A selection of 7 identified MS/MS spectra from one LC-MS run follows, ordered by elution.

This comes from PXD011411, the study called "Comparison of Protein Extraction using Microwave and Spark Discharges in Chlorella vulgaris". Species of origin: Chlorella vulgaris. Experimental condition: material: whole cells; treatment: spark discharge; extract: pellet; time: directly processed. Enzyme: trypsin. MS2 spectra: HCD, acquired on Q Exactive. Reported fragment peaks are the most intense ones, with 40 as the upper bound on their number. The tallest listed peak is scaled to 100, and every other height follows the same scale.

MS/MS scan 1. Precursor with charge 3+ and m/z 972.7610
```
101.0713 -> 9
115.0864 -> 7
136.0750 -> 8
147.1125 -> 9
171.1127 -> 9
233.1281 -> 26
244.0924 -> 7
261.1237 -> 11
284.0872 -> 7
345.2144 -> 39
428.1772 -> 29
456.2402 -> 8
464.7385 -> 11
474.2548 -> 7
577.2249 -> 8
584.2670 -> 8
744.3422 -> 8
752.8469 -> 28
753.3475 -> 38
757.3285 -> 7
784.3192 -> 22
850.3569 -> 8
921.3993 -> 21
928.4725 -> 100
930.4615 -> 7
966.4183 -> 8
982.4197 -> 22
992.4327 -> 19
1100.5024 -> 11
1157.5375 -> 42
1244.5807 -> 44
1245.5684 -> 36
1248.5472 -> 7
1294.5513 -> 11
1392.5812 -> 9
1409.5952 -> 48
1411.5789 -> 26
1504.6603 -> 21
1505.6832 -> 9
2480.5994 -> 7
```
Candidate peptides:
1) GDSSAAASHPTPSQDPYSGGDPTQQEPTK isolated at M+3 [0.90]
Theoretical neutral mass: 2912.2697 Da
Fragment annotation: y1 (147.1125), y3 (345.2144), y4 (474.2548), y8 (928.4725), y8^2+ (464.7385), y10 (1100.5024), y11 (1157.5375), y12 (1244.5807), y14^2+ (752.8469), y18^2+ (966.4183), y24^2+ (1248.5472), b9 (784.3192), b11 (982.4197), b14 (1294.5513), b15 (1409.5952), y4-H2O (456.2402), y14-NH3^2+ (744.3422), b15-NH3 (1392.5812), int PY-CO (233.1281), int QD (244.0924), int PY (261.1237), int PSQD (428.1772), int PYSGGD (577.2249), int PTQQE (584.2670), Imm-Q (101.0713), Imm-Y (136.0750), y14^2+ isotope (753.3475)

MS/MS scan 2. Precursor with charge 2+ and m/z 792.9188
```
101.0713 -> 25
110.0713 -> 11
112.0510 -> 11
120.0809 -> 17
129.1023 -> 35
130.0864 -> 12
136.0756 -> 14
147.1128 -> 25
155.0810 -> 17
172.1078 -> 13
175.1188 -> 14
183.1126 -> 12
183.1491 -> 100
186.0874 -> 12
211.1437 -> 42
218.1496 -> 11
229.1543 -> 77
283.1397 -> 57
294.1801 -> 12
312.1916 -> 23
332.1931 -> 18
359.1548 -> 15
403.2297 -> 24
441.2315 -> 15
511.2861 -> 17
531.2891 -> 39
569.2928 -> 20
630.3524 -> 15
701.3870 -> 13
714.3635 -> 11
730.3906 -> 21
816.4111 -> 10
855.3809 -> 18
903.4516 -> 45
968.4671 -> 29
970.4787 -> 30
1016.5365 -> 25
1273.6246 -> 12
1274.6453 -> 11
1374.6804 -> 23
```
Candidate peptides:
1) PITEQISDAVGAAGQK [0.99]
Theoretical neutral mass: 1583.8155 Da
Fragment annotation: y1 (147.1128), y3 (332.1931), y4 (403.2297), y6 (531.2891), y7 (630.3524), y8 (701.3870), y9 (816.4111), y10 (903.4516), y11 (1016.5365), y13 (1273.6246), y14 (1374.6804), b2 (211.1437), b3 (312.1916), b4 (441.2315), b5 (569.2928), y1-H2O (129.1023), y1-NH3 (130.0864), b3-H2O (294.1801), a2 (183.1491), int GQ (186.0874), int TEQ (359.1548), Imm-Q (101.0713)

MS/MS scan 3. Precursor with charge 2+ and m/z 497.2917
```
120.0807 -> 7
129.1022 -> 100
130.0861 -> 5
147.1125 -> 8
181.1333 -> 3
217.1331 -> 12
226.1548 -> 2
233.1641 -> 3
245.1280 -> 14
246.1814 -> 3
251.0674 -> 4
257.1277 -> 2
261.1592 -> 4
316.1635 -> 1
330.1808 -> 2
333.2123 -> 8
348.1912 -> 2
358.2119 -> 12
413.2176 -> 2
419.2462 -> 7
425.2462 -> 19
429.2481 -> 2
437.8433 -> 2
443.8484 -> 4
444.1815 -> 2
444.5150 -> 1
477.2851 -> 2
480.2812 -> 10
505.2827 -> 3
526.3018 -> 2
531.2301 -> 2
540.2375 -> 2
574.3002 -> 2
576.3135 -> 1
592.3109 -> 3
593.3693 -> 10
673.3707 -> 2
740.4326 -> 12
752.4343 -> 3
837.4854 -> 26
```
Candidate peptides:
1) [Carbamidomethyl]-VPFLFSVK [0.90]
Theoretical neutral mass: 992.5695 Da
Fragment annotation: y1 (147.1125), y2 (246.1814), y3 (333.2123), y4 (480.2812), y5 (593.3693), y6 (740.4326), y7 (837.4854), y7^2+ (419.2462), y1-NH3 (130.0861), a1 (129.1022), a2 (226.1548), int PF-CO (217.1331), int FL-CO (233.1641), int PF (245.1280), int FL (261.1592), int LFS-H2O (330.1808), int LFS (348.1912), int PFL (358.2119), int PFLF (505.2827), int PFLFS (592.3109), Imm-F (120.0807)

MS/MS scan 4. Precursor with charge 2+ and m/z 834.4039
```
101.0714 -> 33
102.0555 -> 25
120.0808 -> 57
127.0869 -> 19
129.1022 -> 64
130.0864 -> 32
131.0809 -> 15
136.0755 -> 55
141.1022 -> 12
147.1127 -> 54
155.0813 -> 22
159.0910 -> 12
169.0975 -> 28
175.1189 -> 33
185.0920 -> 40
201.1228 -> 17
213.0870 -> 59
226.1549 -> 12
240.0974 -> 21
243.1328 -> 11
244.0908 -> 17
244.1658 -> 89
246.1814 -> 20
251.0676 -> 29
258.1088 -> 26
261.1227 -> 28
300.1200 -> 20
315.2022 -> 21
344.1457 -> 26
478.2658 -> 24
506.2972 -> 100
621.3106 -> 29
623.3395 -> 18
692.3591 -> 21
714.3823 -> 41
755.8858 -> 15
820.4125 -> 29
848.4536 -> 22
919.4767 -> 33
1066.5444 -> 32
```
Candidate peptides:
1) DDIEQFVQADPYVK isolated at M+1 [0.99]
Theoretical neutral mass: 1665.7886 Da
Fragment annotation: y1 (147.1127), y2 (246.1814), y4 (506.2972), y6 (692.3591), y7 (820.4125), y8 (919.4767), y9 (1066.5444), b3 (344.1457), y1-H2O (129.1022), y1-NH3 (130.0864), Imm-Q (101.0714), Imm-E (102.0555), Imm-F (120.0808), Imm-Y (136.0755)

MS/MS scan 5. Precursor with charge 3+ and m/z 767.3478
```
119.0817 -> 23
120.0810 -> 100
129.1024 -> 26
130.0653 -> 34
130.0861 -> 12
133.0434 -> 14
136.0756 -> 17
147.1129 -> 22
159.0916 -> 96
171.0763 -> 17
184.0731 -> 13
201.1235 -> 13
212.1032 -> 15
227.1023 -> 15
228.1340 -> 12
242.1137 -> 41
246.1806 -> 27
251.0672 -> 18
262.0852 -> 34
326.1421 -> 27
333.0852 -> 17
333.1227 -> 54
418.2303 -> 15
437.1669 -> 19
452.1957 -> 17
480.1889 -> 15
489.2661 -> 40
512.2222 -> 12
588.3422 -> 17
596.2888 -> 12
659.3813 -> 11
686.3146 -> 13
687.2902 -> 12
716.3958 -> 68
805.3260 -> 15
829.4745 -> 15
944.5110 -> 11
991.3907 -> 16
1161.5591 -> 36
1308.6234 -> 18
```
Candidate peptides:
1) TC[Carbamidomethyl]AFPNNWFGC[Carbamidomethyl]DIGAVAGDVK isolated at M+1 [0.99]
Theoretical neutral mass: 2298.0198 Da
Fragment annotation: y1 (147.1129), y2 (246.1806), y4 (418.2303), y5 (489.2661), y6 (588.3422), y7 (659.3813), y8 (716.3958), y9 (829.4745), y10 (944.5110), y12 (1161.5591), y13 (1308.6234), b2 (262.0852), b3 (333.1227), b4 (480.1889), b7 (805.3260), b8 (991.3907), y1-H2O (129.1024), y1-NH3 (130.0861), a4 (452.1957), int PN (212.1032), int GAV (228.1340), int GC[Carbamidomethyl]D (333.0852), int PNNW (512.2222), Imm-F (120.0810), Imm-C(cam) (133.0434), Imm-W (159.0916)

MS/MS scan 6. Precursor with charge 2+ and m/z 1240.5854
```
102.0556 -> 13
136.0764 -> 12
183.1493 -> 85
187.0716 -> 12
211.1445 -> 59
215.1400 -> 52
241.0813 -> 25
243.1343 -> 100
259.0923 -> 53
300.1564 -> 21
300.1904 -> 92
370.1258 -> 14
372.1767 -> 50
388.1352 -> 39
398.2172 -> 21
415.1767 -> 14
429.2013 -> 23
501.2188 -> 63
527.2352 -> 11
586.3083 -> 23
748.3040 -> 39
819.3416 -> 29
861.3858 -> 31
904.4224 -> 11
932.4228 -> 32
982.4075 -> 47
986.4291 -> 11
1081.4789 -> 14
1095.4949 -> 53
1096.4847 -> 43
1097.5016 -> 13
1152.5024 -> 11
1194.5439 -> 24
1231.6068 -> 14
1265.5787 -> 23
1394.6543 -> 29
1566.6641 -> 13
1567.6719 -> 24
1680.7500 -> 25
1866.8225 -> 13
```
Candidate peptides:
1) IEEELGEDAVYAGENYHFIPIA isolated at M+1 [0.90]
Theoretical neutral mass: 2478.1591 Da
Fragment annotation: y3 (300.1904), y11 (1231.6068), y12 (1394.6543), b2 (243.1343), b3 (372.1767), b4 (501.2188), b9 (986.4291), b19-H2O^2+ (1081.4789), a2 (215.1400), int ELG (300.1564), int EEE-H2O (370.1258), int EEE (388.1352), int HFI (398.2172), Imm-E (102.0556), Imm-Y (136.0764)

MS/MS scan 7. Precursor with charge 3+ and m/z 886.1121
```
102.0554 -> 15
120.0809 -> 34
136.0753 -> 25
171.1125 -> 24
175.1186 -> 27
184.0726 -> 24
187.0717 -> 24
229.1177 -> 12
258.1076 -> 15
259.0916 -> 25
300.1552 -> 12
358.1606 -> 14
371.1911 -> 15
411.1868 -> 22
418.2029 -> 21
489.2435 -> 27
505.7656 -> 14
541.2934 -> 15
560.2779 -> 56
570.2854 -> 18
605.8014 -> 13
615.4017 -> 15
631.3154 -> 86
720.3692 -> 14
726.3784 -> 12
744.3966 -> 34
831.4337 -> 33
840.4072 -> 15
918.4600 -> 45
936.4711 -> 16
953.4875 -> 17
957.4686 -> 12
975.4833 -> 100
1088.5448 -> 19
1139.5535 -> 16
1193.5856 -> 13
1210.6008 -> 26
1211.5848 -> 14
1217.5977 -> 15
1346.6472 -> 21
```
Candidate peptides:
1) QLEGLGQNLGEAVEELGSSIAAANER isolated at M+1 [0.99]
Theoretical neutral mass: 2654.3148 Da
Fragment annotation: y1 (175.1186), y3 (418.2029), y4 (489.2435), y5 (560.2779), y6 (631.3154), y7 (744.3966), y8 (831.4337), y9 (918.4600), y10 (975.4833), y12 (1217.5977), y13 (1346.6472), b3 (371.1911), b5 (541.2934), b7 (726.3784), b8 (840.4072), b9 (953.4875), b11 (1139.5535), b12 (1210.6008), y10-H2O (957.4686), b4-NH3 (411.1868), b9-NH3 (936.4711), b12-NH3 (1193.5856), int GL (171.1125), int EG (187.0717), int VE (229.1177), int GEA (258.1076), int EE (259.0916), int LEG (300.1552), int VEE (358.1606), Imm-E (102.0554)